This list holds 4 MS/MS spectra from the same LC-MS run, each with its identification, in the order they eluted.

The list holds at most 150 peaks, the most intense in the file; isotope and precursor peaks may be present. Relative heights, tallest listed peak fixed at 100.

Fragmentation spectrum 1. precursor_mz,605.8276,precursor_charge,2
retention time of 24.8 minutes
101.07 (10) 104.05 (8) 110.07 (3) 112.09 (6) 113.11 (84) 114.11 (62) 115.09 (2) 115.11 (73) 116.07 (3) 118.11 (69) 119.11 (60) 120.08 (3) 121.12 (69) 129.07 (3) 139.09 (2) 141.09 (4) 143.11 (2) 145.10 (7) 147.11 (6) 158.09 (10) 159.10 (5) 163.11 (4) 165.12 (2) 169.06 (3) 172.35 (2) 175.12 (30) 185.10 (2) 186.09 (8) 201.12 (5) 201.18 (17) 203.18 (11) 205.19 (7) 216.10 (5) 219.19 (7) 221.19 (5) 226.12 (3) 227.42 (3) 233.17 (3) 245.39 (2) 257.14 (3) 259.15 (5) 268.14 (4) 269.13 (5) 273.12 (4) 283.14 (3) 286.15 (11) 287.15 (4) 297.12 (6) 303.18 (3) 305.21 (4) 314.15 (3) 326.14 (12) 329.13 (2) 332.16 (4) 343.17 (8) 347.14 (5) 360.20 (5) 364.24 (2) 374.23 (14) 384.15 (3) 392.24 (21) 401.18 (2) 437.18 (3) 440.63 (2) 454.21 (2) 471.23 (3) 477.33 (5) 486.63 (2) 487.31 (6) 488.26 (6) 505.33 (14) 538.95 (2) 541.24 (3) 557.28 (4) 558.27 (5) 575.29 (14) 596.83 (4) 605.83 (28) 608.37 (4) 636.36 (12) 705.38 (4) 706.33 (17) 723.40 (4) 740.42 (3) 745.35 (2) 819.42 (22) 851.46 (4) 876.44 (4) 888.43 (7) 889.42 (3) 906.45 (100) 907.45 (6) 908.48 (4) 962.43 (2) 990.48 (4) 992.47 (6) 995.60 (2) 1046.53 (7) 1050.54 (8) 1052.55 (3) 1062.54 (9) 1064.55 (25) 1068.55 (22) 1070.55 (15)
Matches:
* (itraq8)-SLMSQGQR [near certain]
What each peak is:
m/z 175.12: y1
m/z 303.18: y2
m/z 360.20: y3
m/z 488.26: y4
m/z 575.29: y5
m/z 706.33: y6
m/z 819.42: y7
m/z 392.24: b1
m/z 505.33: b2
m/z 636.36: b3
m/z 723.40: b4
m/z 851.46: b5
m/z 908.48: b6
m/z 158.09: y1-NH3
m/z 286.15: y2-NH3
m/z 343.17: y3-NH3
m/z 471.23: y4-NH3
m/z 557.28: y5-H2O
m/z 558.27: y5-NH3
m/z 487.31: b2-H2O
m/z 705.38: b4-H2O
m/z 364.24: a1
m/z 477.33: a2
m/z 608.37: a3
m/z 596.83: precursor-H2O 2+
m/z 605.83: precursor 2+
m/z 329.13: int(MSQ-H2O)
m/z 332.16: int(LMS)
m/z 347.14: int(MSQ)
m/z 101.07: immonium Q
m/z 104.05: immonium M
m/z 112.09: immonium R-NH3
m/z 305.21: intact tag
m/z 113.11: reporter
m/z 114.11: reporter
m/z 115.11: reporter
m/z 118.11: reporter
m/z 119.11: reporter
m/z 121.12: reporter

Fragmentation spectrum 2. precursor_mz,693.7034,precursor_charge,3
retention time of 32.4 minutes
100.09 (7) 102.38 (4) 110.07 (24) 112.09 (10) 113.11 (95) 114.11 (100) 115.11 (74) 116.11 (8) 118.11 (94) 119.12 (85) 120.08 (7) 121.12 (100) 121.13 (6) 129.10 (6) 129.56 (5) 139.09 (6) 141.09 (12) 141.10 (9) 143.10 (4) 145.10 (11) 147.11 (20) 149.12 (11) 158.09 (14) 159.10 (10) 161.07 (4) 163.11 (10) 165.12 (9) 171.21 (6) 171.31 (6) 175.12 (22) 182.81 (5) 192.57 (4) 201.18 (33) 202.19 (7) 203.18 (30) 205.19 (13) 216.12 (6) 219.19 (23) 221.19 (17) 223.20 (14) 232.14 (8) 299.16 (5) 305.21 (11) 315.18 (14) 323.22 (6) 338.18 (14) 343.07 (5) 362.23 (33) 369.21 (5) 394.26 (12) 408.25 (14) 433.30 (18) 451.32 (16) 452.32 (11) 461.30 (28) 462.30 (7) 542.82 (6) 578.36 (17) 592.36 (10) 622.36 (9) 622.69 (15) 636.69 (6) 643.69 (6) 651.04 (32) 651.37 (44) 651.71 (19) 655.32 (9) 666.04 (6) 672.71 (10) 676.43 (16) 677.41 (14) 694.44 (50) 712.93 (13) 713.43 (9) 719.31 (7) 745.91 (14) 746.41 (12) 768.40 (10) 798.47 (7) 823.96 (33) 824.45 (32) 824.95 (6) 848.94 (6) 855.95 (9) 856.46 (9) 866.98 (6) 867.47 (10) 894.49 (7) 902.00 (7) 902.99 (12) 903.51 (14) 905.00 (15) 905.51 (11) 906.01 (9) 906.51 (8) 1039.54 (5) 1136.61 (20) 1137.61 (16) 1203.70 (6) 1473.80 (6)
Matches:
* (itraq8)-GVPTRPATVLGAM(ox)EM(ox)GR [near certain]
What each peak is:
m/z 175.12: y1
m/z 232.14: y2
m/z 362.23: b1
m/z 461.30: b2
m/z 408.25: b5 2+
m/z 542.82: b8 2+
m/z 592.36: b9 2+
m/z 677.41: b11 2+
m/z 712.93: b12 2+
m/z 158.09: y1-NH3
m/z 719.31: y7-CH4SO
m/z 798.47: b5-NH3
m/z 433.30: a2
m/z 112.09: immonium R-NH3
m/z 305.21: intact tag
m/z 113.11: reporter
m/z 114.11: reporter
m/z 115.11: reporter
m/z 116.11: reporter
m/z 118.11: reporter
m/z 119.12: reporter
m/z 121.12: reporter
m/z 462.30: b2 isotope
m/z 713.43: b12 2+ isotope

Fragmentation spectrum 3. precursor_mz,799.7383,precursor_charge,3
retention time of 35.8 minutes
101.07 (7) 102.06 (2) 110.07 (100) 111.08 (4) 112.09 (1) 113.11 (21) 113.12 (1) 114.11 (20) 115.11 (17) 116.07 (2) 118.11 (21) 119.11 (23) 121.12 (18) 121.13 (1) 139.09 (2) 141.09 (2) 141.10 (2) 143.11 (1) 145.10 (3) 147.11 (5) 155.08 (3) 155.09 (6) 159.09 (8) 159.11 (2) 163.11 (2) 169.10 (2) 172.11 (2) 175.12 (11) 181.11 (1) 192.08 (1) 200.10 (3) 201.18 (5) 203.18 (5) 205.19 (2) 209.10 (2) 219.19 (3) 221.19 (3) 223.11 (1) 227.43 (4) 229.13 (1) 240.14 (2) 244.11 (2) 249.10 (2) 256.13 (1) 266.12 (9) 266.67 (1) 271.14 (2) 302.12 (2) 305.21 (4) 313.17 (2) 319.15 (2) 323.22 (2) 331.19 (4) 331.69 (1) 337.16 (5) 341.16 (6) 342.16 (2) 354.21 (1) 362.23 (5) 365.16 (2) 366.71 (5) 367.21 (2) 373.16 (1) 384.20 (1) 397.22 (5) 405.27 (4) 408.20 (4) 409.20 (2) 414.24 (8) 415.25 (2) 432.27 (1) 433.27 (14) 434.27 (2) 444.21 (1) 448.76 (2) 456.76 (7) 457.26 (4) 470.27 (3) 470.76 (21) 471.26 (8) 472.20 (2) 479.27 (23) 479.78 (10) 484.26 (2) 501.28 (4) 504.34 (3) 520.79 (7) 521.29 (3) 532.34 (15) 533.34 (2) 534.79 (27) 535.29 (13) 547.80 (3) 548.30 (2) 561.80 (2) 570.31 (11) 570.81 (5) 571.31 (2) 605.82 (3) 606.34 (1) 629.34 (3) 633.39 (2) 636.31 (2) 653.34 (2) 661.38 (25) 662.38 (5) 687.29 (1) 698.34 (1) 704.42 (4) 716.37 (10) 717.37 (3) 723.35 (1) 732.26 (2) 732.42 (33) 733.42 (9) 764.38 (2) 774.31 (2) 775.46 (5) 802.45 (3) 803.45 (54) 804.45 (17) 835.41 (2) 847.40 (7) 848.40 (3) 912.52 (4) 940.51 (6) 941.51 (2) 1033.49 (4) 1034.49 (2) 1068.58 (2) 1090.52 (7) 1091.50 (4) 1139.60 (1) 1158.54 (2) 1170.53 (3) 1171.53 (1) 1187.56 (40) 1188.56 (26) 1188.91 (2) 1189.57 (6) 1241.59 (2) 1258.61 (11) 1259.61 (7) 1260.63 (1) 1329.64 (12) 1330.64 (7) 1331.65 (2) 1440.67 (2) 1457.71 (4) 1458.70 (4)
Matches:
* (itraq8)-GAVEAAHQAAPGWMSQSPAAR [near certain]
What each peak is:
m/z 175.12: y1
m/z 414.24: y4
m/z 501.28: y5
m/z 629.34: y6
m/z 716.37: y7
m/z 847.40: y8
m/z 1033.49: y9
m/z 1090.52: y10
m/z 1187.56: y11
m/z 1258.61: y12
m/z 1329.64: y13
m/z 1457.71: y14
m/z 362.23: b1
m/z 433.27: b2
m/z 532.34: b3
m/z 661.38: b4
m/z 732.42: b5
m/z 803.45: b6
m/z 940.51: b7
m/z 470.76: b7 2+
m/z 1068.58: b8
m/z 534.79: b8 2+
m/z 1139.60: b9
m/z 570.31: b9 2+
m/z 605.82: b10 2+
m/z 229.13: y2-NH3
m/z 397.22: y4-NH3
m/z 484.26: y5-NH3
m/z 698.34: y7-H2O
m/z 1170.53: y11-NH3
m/z 1241.59: y12-NH3
m/z 1440.67: y14-NH3
m/z 561.80: b9-NH3 2+
m/z 405.27: a2
m/z 504.34: a3
m/z 633.39: a4
m/z 704.42: a5
m/z 775.46: a6
m/z 912.52: a7
m/z 155.08: int(PG)
m/z 169.10: int(AP)
m/z 172.11: int(QA-CO)
m/z 181.11: int(AH-CO)
m/z 200.10: int(QA)
m/z 209.10: int(AH)
m/z 244.11: int(GW)
m/z 256.13: int(SPA)
m/z 266.12: int(HQ)
m/z 271.14: int(QAA)
m/z 341.16: int(PGW)
m/z 408.20: int(AAHQ)
m/z 472.20: int(PGWM)
m/z 687.29: int(PGWMSQ)
m/z 101.07: immonium Q
m/z 102.06: immonium E
m/z 110.07: immonium H
m/z 112.09: immonium R-NH3
m/z 159.09: immonium W
m/z 305.21: intact tag
m/z 113.11: reporter
m/z 113.12: reporter
m/z 114.11: reporter
m/z 115.11: reporter
m/z 118.11: reporter
m/z 119.11: reporter
m/z 121.12: reporter
m/z 111.08: immonium H isotope
m/z 342.16: int(PGW) isotope
m/z 409.20: int(AAHQ) isotope
m/z 415.25: y4 isotope
m/z 434.27: b2 isotope
m/z 471.26: b7 2+ isotope
m/z 533.34: b3 isotope
m/z 535.29: b8 2+ isotope
m/z 570.81: b9 2+ isotope
m/z 571.31: b9 2+ 2nd isotope
m/z 662.38: b4 isotope
m/z 717.37: y7 isotope
m/z 733.42: b5 isotope
m/z 804.45: b6 isotope
m/z 848.40: y8 isotope
m/z 941.51: b7 isotope
m/z 1034.49: y9 isotope
m/z 1171.53: y11-NH3 isotope
m/z 1188.56: y11 isotope
m/z 1189.57: y11 2nd isotope
m/z 1259.61: y12 isotope
m/z 1330.64: y13 isotope
m/z 1331.65: y13 2nd isotope

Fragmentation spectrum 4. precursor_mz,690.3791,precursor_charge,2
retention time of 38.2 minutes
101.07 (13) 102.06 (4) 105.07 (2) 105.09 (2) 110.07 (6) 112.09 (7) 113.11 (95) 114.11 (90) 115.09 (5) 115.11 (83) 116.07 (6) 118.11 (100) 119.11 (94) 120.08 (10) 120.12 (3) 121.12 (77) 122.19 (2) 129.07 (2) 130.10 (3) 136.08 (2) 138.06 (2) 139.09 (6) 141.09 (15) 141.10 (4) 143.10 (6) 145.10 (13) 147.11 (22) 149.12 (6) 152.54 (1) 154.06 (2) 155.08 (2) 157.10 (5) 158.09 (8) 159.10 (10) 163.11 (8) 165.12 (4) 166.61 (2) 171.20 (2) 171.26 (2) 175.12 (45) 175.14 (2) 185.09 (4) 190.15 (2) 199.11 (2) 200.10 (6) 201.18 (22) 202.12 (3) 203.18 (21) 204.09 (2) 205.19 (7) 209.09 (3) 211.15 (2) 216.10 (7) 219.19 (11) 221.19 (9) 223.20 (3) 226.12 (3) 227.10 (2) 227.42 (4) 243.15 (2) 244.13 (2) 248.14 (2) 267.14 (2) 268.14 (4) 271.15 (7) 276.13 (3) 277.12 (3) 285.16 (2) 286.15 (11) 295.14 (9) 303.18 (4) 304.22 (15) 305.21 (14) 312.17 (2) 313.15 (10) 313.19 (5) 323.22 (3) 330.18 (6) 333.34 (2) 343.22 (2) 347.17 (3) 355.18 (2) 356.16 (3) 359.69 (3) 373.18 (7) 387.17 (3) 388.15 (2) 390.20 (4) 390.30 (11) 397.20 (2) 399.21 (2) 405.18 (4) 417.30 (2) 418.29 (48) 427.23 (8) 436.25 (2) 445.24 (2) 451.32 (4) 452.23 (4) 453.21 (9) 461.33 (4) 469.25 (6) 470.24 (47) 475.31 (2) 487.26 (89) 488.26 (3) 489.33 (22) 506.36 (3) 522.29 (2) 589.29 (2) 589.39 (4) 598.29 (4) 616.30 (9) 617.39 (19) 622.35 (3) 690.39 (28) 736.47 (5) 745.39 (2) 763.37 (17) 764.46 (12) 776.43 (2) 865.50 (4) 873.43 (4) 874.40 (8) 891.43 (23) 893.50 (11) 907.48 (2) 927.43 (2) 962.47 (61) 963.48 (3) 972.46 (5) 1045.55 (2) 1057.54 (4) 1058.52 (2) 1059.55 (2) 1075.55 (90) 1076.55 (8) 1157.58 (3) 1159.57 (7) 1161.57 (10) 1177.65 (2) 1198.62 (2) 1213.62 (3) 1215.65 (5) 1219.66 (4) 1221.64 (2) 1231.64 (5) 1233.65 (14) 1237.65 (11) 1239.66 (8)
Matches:
* (itraq8)-LAQFEPSQR [near certain]
What each peak is:
m/z 175.12: y1
m/z 303.18: y2
m/z 390.20: y3
m/z 487.26: y4
m/z 244.13: y4 2+
m/z 616.30: y5
m/z 763.37: y6
m/z 891.43: y7
m/z 962.47: y8
m/z 418.29: b1
m/z 489.33: b2
m/z 617.39: b3
m/z 764.46: b4
m/z 893.50: b5
m/z 158.09: y1-NH3
m/z 286.15: y2-NH3
m/z 373.18: y3-NH3
m/z 469.25: y4-H2O
m/z 470.24: y4-NH3
m/z 598.29: y5-H2O
m/z 873.43: y7-H2O
m/z 874.40: y7-NH3
m/z 390.30: a1
m/z 461.33: a2
m/z 589.39: a3
m/z 736.47: a4
m/z 865.50: a5
m/z 157.10: int(PS-CO)
m/z 185.09: int(PS)
m/z 199.11: int(EP-CO)
m/z 200.10: int(AQ)
m/z 209.09: int(EP-H2O)
m/z 216.10: int(SQ)
m/z 227.10: int(EP)
m/z 248.14: int(QF-CO)
m/z 276.13: int(QF)
m/z 277.12: int(FE)
m/z 295.14: int(PSQ-H2O)
m/z 313.15: int(PSQ)
m/z 347.17: int(AQF)
m/z 387.17: int(QFE-H2O)
m/z 405.18: int(QFE)
m/z 101.07: immonium Q
m/z 102.06: immonium E
m/z 112.09: immonium R-NH3
m/z 113.11: reporter
m/z 114.11: reporter
m/z 115.11: reporter
m/z 118.11: reporter
m/z 119.11: reporter
m/z 120.12: reporter
m/z 121.12: reporter
m/z 963.48: y8 isotope

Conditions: Material from Capra hircus was analysed. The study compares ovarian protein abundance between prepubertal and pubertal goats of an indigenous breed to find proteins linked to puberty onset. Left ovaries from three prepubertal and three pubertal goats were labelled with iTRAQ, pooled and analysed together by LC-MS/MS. Sample conditions: strain: Anhui white goat; material: ovary; itraq mix: prepubertal and pubertal ovaries. Protease used: trypsin. Which instrument? Q Exactive HF.